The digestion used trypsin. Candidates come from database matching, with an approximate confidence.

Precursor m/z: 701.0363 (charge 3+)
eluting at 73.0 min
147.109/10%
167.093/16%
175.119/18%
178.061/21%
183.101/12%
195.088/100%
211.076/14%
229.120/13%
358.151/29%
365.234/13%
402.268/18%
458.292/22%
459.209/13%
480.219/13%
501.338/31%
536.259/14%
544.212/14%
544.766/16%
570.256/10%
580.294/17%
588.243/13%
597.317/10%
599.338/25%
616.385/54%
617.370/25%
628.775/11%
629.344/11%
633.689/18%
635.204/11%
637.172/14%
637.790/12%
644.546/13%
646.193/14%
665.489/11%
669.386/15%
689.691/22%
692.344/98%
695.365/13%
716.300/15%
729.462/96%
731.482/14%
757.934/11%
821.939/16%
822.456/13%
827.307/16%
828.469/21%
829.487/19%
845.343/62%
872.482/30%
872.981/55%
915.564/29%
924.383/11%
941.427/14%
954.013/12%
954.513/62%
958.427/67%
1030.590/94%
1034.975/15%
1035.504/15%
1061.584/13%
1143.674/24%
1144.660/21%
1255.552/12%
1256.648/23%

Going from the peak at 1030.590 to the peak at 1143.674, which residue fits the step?
For a gap of 113.084, the match is leucine or isoleucine (L/I), with residue mass 113.084.

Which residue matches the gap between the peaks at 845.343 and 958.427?
The difference is 113.084, which corresponds to leucine or isoleucine (L/I), residue mass 113.084.

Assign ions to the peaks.
167.093 = a2, 195.088 = b2, 229.120 = int(ID), 358.151 = b3, 365.234 = y6++, 536.259 = b10++, 588.243 = b5, 695.365 = parent-NH3+++, 716.300 = b7, 729.462 = y6, 845.343 = b8, 872.482 = y16++, 872.981 = y16++ isotope, 915.564 = y8, 954.013 = y17++, 958.427 = b9, 1030.590 = y9, 1143.674 = y10, 1255.552 = b12-H2O

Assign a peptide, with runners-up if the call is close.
{"GHYTEGAELIDSVLDVVRK": "near certain"}

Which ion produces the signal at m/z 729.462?
m/z 729.462, ion y6, the last 6 residues (LDVVRK), charge 1+.

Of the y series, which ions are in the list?
y6, y8, y9, y10, y16 and y17.

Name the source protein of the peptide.
Tubulin beta chain (P10878), residues 104 to 122.

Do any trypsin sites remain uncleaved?
The count is 1, after R18.